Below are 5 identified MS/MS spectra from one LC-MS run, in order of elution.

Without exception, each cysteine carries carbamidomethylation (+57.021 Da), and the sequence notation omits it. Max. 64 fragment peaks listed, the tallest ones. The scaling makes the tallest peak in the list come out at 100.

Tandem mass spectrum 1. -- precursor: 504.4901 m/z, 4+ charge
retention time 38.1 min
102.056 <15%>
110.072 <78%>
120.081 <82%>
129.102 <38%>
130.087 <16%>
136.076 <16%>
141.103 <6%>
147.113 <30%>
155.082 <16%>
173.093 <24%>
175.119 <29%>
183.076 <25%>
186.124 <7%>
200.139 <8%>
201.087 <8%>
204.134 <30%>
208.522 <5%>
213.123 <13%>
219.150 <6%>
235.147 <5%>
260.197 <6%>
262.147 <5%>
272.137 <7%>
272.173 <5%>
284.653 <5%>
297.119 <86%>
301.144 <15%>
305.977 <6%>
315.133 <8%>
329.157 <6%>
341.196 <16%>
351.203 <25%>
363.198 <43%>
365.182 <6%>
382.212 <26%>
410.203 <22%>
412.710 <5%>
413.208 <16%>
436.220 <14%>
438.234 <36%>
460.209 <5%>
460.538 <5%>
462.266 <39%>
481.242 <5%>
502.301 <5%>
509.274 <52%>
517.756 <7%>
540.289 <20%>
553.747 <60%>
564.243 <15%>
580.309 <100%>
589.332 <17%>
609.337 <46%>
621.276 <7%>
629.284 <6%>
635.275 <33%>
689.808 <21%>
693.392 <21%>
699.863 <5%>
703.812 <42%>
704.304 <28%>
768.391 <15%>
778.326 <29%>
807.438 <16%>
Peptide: RDYEVDGRDYHFVTSR
Confidence: 0.99
Monoisotopic mass: 2013.9293 Da; Precursor error: +1.0 ppm; Explained intensity: 40%
Ion assignments: immonium E = 102.056, immonium H = 110.072, immonium F = 120.081, immonium Y = 136.076, y1 = 175.119, y2 = 262.147, b2 = 272.137, internal DGR = 329.157, y3 = 363.198, y6-NH3 2+ = 365.182, y10 3+ = 413.208, y4 = 462.266, b9 2+ = 553.747, b4 = 564.243, y5 = 609.337, b10 2+ = 635.275, b11 2+ = 703.812, b6 = 778.326

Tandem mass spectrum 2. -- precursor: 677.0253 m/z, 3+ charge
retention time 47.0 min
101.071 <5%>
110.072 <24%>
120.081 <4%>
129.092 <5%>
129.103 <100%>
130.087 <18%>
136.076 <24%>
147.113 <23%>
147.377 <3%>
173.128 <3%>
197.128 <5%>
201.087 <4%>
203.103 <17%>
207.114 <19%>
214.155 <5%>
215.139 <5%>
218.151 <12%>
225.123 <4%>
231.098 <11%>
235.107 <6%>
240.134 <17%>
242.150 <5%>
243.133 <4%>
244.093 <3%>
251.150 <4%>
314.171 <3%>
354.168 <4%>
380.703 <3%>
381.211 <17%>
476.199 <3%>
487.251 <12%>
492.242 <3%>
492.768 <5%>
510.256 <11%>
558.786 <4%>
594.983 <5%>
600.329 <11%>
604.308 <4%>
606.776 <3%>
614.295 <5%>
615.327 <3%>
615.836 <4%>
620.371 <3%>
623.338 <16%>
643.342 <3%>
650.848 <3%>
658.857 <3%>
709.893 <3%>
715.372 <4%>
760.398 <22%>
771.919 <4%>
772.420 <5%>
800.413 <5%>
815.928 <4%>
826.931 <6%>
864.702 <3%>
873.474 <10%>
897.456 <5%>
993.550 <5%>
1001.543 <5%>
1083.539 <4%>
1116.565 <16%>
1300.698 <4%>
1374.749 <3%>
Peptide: TEKQLEAIDQLHLEYAK
Confidence: 0.99
Monoisotopic mass: 2028.0528 Da; Precursor error: +0.6 ppm; Explained intensity: 85%
Ion assignments: immonium Q = 101.071, immonium H = 110.072, y1-H2O = 129.103, y1-NH3 = 130.087, immonium Y = 136.076, y1 = 147.113, internal EA = 201.087, a2 = 203.103, internal YA-CO = 207.114, internal QL-CO = 214.155, internal LE-CO = 215.139, y2 = 218.151, internal LE-H2O = 225.123, b2 = 231.098, internal YA = 235.107, internal QL = 242.150, internal LE = 243.133, internal DQ = 244.093, internal LH = 251.150, internal LEA = 314.171, y6 2+ = 380.703, y3 = 381.211, b4 = 487.251, y4-H2O = 492.242, y8-NH3 2+ = 492.768, y4 = 510.256, y9 2+ = 558.786, b5 = 600.329, y10 2+ = 615.327, y5 = 623.338, y16 3+ = 643.342, y11 2+ = 650.848, y12 2+ = 715.372, y6 = 760.398, y13 2+ = 771.919, a7 = 772.420, b7 = 800.413, b14-H2O 2+ = 815.928, y14-H2O 2+ = 826.931, y7 = 873.474, b15-H2O 2+ = 897.456, y8 = 1001.543, y9 = 1116.565, y11 = 1300.698

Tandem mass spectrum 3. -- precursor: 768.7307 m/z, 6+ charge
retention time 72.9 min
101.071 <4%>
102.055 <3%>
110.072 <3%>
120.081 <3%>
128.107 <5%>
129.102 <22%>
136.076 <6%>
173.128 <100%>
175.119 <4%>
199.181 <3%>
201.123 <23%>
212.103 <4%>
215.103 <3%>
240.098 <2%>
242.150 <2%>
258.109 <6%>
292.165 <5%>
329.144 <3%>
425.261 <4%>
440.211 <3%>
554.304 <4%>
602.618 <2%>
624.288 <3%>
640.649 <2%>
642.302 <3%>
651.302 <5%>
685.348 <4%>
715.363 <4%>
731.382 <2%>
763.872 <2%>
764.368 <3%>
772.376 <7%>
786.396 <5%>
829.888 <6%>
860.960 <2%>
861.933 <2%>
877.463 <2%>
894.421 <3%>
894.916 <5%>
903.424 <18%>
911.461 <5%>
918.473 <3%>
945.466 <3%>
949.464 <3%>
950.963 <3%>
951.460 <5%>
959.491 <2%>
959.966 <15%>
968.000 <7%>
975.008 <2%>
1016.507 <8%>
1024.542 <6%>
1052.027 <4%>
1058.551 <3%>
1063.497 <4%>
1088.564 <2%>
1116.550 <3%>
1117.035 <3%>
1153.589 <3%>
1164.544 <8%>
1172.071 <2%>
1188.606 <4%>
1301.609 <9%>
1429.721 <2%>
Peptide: SIVDYKPNLDLLEQQHQLIQEALIFDNKHTNYTMEHIR
Confidence: 0.90
Monoisotopic mass: 4606.3278 Da; Precursor error: +2.8 ppm; Explained intensity: 78%
Ion assignments: immonium Q = 101.071, immonium E = 102.055, immonium H = 110.072, immonium F = 120.081, immonium Y = 136.076, a2 = 173.128, y1 = 175.119, b2 = 201.123, internal PN = 212.103, internal VD = 215.103, internal EQ-H2O = 240.098, internal QL = 242.150, internal EQ = 258.109, internal YK = 292.165, internal QEA = 329.144, y3 = 425.261, internal PNLD = 440.211, y4 = 554.304, y14 3+ = 602.618, y10-H2O 2+ = 642.302, y10 2+ = 651.302, y5 = 685.348, y11 2+ = 715.363, y12-NH3 2+ = 763.872, y12-NH3 2+ isotope = 764.368, y12 2+ = 772.376, y6 = 786.396, y13 2+ = 829.888, y14-H2O 2+ = 894.421, y14-NH3 2+ = 894.916, y14 2+ = 903.424, y7 = 949.464, y15-H2O 2+ = 950.963, y15-NH3 2+ = 951.460, y15 2+ = 959.966, y16 2+ = 1016.507, y17 2+ = 1052.027, y8 = 1063.497, y18 2+ = 1116.550, y9 = 1164.544, y19-NH3 2+ = 1172.071, y10 = 1301.609

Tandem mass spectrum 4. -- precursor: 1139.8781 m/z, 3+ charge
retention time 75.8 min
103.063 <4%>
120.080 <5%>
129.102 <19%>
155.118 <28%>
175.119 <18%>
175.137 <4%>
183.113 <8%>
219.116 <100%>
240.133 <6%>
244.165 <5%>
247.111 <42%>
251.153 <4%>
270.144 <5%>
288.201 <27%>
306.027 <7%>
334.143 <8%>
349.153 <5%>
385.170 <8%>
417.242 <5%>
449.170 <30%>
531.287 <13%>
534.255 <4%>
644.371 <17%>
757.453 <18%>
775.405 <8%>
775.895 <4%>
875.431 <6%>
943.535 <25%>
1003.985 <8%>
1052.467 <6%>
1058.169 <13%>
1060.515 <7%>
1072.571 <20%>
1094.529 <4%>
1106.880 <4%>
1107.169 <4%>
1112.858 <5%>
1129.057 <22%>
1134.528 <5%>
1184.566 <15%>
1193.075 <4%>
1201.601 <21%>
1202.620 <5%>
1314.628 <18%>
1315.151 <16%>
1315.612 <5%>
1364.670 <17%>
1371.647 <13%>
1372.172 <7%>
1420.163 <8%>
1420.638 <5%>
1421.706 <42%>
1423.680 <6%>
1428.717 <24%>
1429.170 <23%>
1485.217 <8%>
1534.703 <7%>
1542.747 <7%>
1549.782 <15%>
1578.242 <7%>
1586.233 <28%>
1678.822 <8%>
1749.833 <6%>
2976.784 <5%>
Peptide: M[Oxidation]VSDINNGWQHLEQAEKGYEEWLLNEIR
Confidence: 0.99
Monoisotopic mass: 3416.6096 Da; Precursor error: +0.9 ppm; Explained intensity: 74%
Ion assignments: y1 = 175.119, b2-CH4SO = 183.113, a2 = 219.116, b2 = 247.111, b3-CH4SO = 270.144, y2 = 288.201, b3 = 334.143, b4-CH4SO = 385.170, y3 = 417.242, b4 = 449.170, y4 = 531.287, y5 = 644.371, y6 = 757.453, y12 2+ = 775.405, y14 2+ = 875.431, y7 = 943.535, y16 2+ = 1003.985, y17 2+ = 1060.515, y8 = 1072.571, y18 2+ = 1129.057, y19-NH3 2+ = 1184.566, y19 2+ = 1193.075, y9 = 1201.601, y21 2+ = 1314.628, y10 = 1364.670, y22 2+ = 1371.647, y23-NH3 2+ = 1420.163, y11 = 1421.706, y23 2+ = 1428.717, y24 2+ = 1485.217, y25 2+ = 1542.747, y12 = 1549.782, y26 2+ = 1586.233, y13 = 1678.822, y14 = 1749.833

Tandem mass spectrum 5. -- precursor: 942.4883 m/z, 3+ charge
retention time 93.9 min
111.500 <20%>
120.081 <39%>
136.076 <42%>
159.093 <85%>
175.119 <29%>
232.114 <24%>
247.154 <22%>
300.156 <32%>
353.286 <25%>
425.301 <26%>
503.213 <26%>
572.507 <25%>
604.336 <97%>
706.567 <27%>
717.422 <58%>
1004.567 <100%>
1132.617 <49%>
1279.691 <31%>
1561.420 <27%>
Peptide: ADLYLEGKDQLGGWFQSSLLTSVAAR
Confidence: 0.90
Monoisotopic mass: 2824.4396 Da; Precursor error: +1.2 ppm; Explained intensity: 72%
Ion assignments: immonium F = 120.081, immonium Y = 136.076, immonium W = 159.093, y1 = 175.119, b3 = 300.156, y6 = 604.336, y7 = 717.422, y10 = 1004.567, y11 = 1132.617, y12 = 1279.691

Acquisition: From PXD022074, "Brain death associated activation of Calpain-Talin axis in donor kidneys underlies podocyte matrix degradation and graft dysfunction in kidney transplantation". The sample originates from Homo sapiens. Conditions of this sample: run type: fraction series; material: kidney cortex biopsy, pooled; fraction: gel slice 07. The digesting enzyme was trypsin. MS instrument: Q Exactive HF.